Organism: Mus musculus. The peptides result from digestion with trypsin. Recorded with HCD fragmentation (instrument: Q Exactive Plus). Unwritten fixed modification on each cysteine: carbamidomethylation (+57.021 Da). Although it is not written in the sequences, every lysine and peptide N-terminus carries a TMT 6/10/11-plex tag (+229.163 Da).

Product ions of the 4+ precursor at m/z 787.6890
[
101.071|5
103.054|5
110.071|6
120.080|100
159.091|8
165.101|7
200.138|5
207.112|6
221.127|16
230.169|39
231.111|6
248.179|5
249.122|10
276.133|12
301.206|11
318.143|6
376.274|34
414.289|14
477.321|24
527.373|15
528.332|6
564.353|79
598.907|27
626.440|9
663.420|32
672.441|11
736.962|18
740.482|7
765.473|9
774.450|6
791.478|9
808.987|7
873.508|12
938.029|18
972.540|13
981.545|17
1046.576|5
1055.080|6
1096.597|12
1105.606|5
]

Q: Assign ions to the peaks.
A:
y1 376.274
y2 477.321
y3 564.353
y4 663.420
y5 791.478
b1 301.206
b2 414.289
b3 527.373
b4 626.440
b5 740.482
b7(2+) 598.907
b8(2+) 672.441
b9(2+) 736.962
b10(2+) 765.473
b11(2+) 808.987
b12(2+) 873.508
b13(2+) 938.029
b14(2+) 981.545
b15(2+) 1055.080
b16(2+) 1105.606
y5-NH3 774.450
b14-H2O(2+) 972.540
b15-NH3(2+) 1046.576
b16-H2O(2+) 1096.597
int FT-CO 221.127
int FT-H2O 231.111
int FT 249.122
int FQ 276.133
imm(Q) 101.071
imm(F) 120.080
intact tag 230.169

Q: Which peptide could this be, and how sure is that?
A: ALLVNVKFEGSEESFTFQVSTK
How sure: 99%

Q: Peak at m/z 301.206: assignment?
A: What appears at m/z 301.206 is b1, namely the first residue (A), charge 1+.

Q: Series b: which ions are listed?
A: b1, b2, b3, b4, b5, b7, b8, b9, b10, b11, b12, b13, b14, b15 and b16.

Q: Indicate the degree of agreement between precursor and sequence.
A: From the calculated m/z, 787.6941, an error of -6.4 ppm follows.

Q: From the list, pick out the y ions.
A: y1, y2, y3, y4 and y5.